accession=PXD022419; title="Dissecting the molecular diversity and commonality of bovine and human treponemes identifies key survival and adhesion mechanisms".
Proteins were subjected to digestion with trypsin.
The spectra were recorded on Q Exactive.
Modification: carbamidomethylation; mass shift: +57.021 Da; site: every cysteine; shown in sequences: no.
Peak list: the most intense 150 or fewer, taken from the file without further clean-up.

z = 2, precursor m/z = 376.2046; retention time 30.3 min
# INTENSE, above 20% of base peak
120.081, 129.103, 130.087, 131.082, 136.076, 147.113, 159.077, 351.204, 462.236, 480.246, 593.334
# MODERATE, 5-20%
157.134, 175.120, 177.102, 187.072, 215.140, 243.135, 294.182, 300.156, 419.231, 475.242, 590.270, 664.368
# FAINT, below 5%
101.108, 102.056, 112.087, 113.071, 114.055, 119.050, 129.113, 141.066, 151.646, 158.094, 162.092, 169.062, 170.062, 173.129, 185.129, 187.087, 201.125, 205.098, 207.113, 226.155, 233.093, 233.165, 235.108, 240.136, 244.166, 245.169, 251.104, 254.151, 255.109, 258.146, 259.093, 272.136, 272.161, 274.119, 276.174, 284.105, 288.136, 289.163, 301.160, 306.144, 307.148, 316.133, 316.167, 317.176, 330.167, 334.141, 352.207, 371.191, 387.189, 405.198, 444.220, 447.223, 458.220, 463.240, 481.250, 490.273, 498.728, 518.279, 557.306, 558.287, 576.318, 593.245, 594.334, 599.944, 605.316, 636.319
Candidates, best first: {"SAIEGFK": "98%"}
Formula: C34H54N8O11
Precursor mass error: +4.6 ppm
Explained intensity: 81%
Backbone bonds with an ion: 6 of 6
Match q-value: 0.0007
Neutral mass: 750.395 Da
Marked peaks: 101.108: imm(K); 102.056: imm(E); 120.081: imm(F); 129.103: y1-H2O; 130.087: y1-NH3; 131.082: a2; 141.066: b2-H2O; 147.113: y1; 157.134: internal-AI-CO; 159.077: b2; 169.062: internal-EG-H2O; 177.102: internal-GF-CO; 185.129: internal-AI; 187.072: internal-EG; 205.098: internal-GF; 215.140: internal-IE-CO; 243.135: internal-IE; 244.166: a3; 245.169: a3+i; 254.151: b3-H2O; 272.161: b3; 276.174: y2-H2O; 294.182: y2; 300.156: internal-IEG; 301.160: internal-IEG+i; 316.133: internal-EGF-H2O; 334.141: internal-EGF; 351.204: y3; 352.207: y3+i; 371.191: internal-AIEG; 447.223: internal-IEGF; 462.236: y4-H2O; 463.240: y4-H2O+i; 480.246: y4; 481.250: y4+i; 593.334: y5; 594.334: y5+i; 664.368: y6